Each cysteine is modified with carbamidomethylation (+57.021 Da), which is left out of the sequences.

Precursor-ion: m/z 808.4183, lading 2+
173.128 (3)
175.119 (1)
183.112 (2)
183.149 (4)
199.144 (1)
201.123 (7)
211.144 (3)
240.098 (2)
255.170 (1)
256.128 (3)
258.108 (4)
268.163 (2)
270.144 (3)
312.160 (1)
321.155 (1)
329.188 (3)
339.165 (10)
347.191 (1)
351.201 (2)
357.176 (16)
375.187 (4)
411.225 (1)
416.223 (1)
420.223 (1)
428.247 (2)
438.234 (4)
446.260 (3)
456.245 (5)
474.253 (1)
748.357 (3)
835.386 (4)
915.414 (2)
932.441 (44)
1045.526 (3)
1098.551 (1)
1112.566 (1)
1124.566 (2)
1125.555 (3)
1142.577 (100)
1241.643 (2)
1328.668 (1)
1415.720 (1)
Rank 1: VTSSVPLPSGSTSSPGR - 0.99
Modifications: none
Elemental formula: C67H114N20O26
Backbone bonds with an ion: 10 of 16
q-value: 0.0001
Neutral mass: 1614.822 Da
What each peak is: {"1142.577": "y12", "932.441": "y10", "357.176": "b4-H2O", "201.123": "b2", "456.245": "b5-H2O", "183.149": "internal PL-CO", "835.386": "y9", "375.187": "b4", "270.144": "b3-H2O", "446.260": "a5", "1045.526": "y11", "211.144": "internal PL", "1125.555": "y12-NH3", "748.357": "y8", "173.128": "a2", "915.414": "y10-NH3", "1124.566": "y12-H2O", "1241.643": "y13", "183.112": "b2-H2O", "347.191": "a4", "474.253": "b5", "1415.720": "y15", "416.223": "y4", "1328.668": "y14", "175.119": "y1"}

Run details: Proteins were subjected to digestion with trypsin. Note that the instrument was Orbitrap Fusion Lumos.